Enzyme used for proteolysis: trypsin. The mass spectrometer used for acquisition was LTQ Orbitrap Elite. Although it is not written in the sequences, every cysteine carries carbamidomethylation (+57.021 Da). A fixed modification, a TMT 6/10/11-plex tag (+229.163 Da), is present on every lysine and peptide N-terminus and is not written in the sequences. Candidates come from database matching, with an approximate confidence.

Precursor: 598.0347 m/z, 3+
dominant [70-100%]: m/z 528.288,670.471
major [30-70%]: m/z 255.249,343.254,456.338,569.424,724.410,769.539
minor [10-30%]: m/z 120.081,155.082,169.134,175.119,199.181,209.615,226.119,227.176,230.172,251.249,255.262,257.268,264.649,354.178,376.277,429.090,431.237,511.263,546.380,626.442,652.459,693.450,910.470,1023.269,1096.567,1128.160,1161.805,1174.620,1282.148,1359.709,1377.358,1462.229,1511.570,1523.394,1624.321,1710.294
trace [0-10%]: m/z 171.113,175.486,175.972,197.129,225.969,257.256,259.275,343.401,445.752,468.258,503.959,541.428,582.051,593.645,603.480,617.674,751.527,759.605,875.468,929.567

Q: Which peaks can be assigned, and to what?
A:
175.119  y1 +R
431.237  y4 +GAQ
528.288  y5 +P
264.649  y5++
724.410  y7 +PV
910.470  y9 +GE
343.254  b1 +L
456.338  b2 +L
569.424  b3 +I
670.471  b4 +T
769.539  b5 +V
511.263  y5-NH3
652.459  b4-H2O
751.527  b5-H2O
541.428  a3
155.082  int(PG)
169.134  int(PV-CO)
171.113  int(IG)
197.129  int(PV)
199.181  int(LI-CO)
226.119  int(PGA)
227.176  int(LI)
354.178  int(PGAQ)
230.172  tag ion

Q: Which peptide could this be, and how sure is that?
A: LLITVIGEPVPGAQR (0.99)

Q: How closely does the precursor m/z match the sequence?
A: The expected m/z is 598.0346, making the error +0.1 ppm.